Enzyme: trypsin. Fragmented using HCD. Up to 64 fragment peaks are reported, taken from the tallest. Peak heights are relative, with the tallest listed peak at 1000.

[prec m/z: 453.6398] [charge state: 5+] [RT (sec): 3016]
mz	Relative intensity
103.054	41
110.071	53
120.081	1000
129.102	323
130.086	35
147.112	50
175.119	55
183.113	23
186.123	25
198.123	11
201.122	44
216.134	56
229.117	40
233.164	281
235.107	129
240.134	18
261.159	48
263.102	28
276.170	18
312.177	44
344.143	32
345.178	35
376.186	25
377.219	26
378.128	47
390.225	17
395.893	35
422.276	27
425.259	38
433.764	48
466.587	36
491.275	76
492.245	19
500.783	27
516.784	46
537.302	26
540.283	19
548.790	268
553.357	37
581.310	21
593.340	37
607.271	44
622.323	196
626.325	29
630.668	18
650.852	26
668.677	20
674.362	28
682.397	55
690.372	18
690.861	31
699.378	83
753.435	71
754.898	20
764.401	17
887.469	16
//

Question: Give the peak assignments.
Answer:
147.112: y1
422.276: y3
537.302: y4
674.362: y5
887.469: y7
500.783: y8^2
593.340: y10^2
395.893: y10^3
650.852: y11^2
699.378: y12^2
466.587: y12^3
581.310: y15^3
668.677: y17^3
261.159: b2
376.186: b3
129.102: y1-H2O
130.086: y1-NH3
690.372: y12-H2O^2
690.861: y12-NH3^2
754.898: y13-H2O^2
233.164: a2
186.123: int(GK)
198.123: int(SK-H2O)
201.122: int(LD-CO)
216.134: int(SK)
229.117: int(LD)
235.107: int(FS)
263.102: int(DF)
276.170: int(FK)
345.178: int(SKE)
492.245: int(FSKE)
110.071: imm. H
120.081: imm. F

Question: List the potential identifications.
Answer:
* FLDFSKEPN(deam)GKINVHDFKK - 99%
Apparently also in the isolation window: LFDDLAEKIHR, charge 3, m/z 452.91; its peaks: y1 175.119, y2 312.177, y3 425.259, y4 553.357, y5 682.397, y6 753.435